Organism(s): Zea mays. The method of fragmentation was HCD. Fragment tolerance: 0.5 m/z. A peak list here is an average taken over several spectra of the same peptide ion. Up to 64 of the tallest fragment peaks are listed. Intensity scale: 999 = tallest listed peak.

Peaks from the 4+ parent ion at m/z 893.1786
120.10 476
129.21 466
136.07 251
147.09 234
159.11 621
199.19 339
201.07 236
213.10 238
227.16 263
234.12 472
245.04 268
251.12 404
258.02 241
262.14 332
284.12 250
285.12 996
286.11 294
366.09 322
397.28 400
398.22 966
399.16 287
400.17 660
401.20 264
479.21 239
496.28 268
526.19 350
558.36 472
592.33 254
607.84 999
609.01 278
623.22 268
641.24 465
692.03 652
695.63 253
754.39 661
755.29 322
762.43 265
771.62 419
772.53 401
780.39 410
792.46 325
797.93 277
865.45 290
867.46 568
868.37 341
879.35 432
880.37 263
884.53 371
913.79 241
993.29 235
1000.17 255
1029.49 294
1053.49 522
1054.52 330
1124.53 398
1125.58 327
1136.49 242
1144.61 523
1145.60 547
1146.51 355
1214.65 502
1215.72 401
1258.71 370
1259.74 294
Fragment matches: y1 +K (147.09), y2 +S (234.12), y3 +Y (397.28), y3(2+) (199.19), y4 +E (526.19), y5 +D (641.24), y6 +L (754.39), y7 +I (867.46), y8 +W (1053.49), y9 +A (1124.53), b2 +IH (251.12), b3 +D (366.09), b4 +L (479.21), b5 +I (592.33), b7 +GI (762.43), b10(2+) +HTD (558.36), b11 +V (1214.65), b11(2+) (607.84), b13(2+) +PA (692.03), b15(2+) +PD (797.93), b19(2+) (1000.17), y5-18 (623.22), immonium Y (136.07), immonium W (159.11), y6 M+1 (755.29), y7 M+1 (868.37), y8 M+1 (1054.52), y9 M+1 (1125.58), b11 M+1 (1215.72)
Interpretation: IHDLIGIHTDVPAPDMGTN[Deamidated]SQTMAWILDEYSK - 55%; IHDLIGIHTDVPAPDMGTNSQ[Deamidated]TMAWILDEYSK - 45%
Organism: Zea mays